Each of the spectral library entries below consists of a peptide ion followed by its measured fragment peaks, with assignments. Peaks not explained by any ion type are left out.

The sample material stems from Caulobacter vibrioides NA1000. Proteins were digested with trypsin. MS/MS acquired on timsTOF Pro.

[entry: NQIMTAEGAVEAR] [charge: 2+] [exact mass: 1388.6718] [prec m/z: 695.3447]
215.118	4 a2
243.107	41 b2
339.167	7 b3-NH3
356.194	89 b3
375.201	4 y3
474.261	17 y4
487.230	19 b4
545.304	12 y5
565.284	5 y11-H2O^2
574.286	11 y11^2
602.324	25 y6
629.319	14 y12-H2O^2
641.304	9 b6-H2O
659.316	4 b6
686.339	20 precursor-H2O^2
731.362	38 y7
788.346	7 b7
802.404	51 y8
903.452	74 y9
1034.489	100 y10
1147.577	45 y11
ID confidence: high

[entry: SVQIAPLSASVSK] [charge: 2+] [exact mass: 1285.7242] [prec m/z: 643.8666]
313.184	6 internal QIA
315.167	78 b3
420.245	11 y4
428.250	37 b4
430.247	6 y9^2
491.280	4 y5
499.287	25 b5
541.817	12 y11-H2O^2
542.314	16 y11-NH3^2
550.819	19 y11^2
578.316	6 y6
596.348	8 b6
634.867	6 precursor-H2O^2
709.436	5 b7
788.448	100 y8
796.448	5 b8
859.490	89 y9
972.563	31 y10
1100.623	6 y11
ID confidence: high

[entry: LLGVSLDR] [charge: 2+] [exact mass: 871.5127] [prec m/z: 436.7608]
273.115	3 y2-NH3
284.194	2 b3
403.233	2 y3
473.229	2 y4-NH3
490.258	20 y4
589.325	7 y5
628.351	2 y6-H2O
629.328	1 y6-NH3
646.350	100 y6
742.406	1 y7-NH3
759.435	28 y7
ID confidence: high

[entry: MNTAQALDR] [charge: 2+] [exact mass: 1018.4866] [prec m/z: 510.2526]
229.120	8 y4-NH3^2
287.136	9 internal NTA
329.125	23 b3-H2O
330.114	11 b3-NH3
347.140	16 b3
378.702	13 y7-H2O^2
400.165	8 b4-H2O
403.229	13 y3
474.263	31 y4
602.326	100 y5
673.357	76 y6
774.408	82 y7
870.431	29 y8-H2O
888.466	23 y8
ID confidence: high